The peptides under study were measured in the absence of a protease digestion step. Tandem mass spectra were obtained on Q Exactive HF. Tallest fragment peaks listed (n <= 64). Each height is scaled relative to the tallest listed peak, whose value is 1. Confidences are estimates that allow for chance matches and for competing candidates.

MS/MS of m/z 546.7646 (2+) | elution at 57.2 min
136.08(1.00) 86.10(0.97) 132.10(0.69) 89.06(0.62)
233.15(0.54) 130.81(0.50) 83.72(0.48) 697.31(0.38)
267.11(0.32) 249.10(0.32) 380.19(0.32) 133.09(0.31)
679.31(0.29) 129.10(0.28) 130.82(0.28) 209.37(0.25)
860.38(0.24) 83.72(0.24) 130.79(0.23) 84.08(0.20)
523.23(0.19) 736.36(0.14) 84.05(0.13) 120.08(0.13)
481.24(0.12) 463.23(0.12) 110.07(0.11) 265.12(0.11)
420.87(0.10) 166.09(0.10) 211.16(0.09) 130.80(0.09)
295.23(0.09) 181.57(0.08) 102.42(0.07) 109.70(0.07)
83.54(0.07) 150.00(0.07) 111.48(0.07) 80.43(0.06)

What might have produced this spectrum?
EHITSEYTL (confident)

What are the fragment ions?
imm. E-18: 84.05
imm. L/I: 86.10
imm. H: 110.07
y1: 132.10
imm. Y: 136.08
y2: 233.15
b2-18: 249.10
internal YT: 265.12
b2: 267.11
b3: 380.19
b4-18: 463.23
b4: 481.24
b6-18: 679.31
b6: 697.31
b7: 860.38

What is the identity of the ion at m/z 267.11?
Ion b2 is the peak at m/z 267.11: the first 2 residues (EH), charge 1+.